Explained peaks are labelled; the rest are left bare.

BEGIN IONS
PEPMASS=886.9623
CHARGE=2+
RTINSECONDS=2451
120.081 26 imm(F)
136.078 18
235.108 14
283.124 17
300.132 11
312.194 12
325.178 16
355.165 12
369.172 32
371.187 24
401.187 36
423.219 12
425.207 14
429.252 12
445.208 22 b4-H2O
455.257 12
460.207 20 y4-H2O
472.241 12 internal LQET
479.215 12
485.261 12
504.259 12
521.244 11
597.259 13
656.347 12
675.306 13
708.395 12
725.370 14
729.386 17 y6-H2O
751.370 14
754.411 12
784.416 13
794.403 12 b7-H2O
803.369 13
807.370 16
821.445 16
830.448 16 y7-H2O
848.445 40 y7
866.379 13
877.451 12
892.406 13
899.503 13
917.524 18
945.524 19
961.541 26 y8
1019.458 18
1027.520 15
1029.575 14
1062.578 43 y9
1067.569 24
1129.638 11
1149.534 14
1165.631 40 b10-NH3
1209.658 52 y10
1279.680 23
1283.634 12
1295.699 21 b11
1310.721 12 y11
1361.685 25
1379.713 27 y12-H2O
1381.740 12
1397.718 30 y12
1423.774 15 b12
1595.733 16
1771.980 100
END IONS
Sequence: DLFSTFTITRLQETT
Match probability: 0.99
Elemental formula: C79H125N19O27
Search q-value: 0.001
Species: Homo sapiens
Observed mass: 1771.910 Da

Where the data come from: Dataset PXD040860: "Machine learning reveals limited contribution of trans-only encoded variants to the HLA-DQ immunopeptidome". Species sampled: Homo sapiens. Sample details: run type: fraction series; strain: IHW09013; material: HLA-homozygous B lymphoblastoid cells; medium: RPMI with 15% fetal bovine serum and sodium pyruvate; extract: HLA-DQ-bound peptides (SPVL3 antibody affinity eluate); fraction: RP-HPLC fraction 26. No digest: the peptides were measured without adding a protease. MS used: TripleTOF 5600.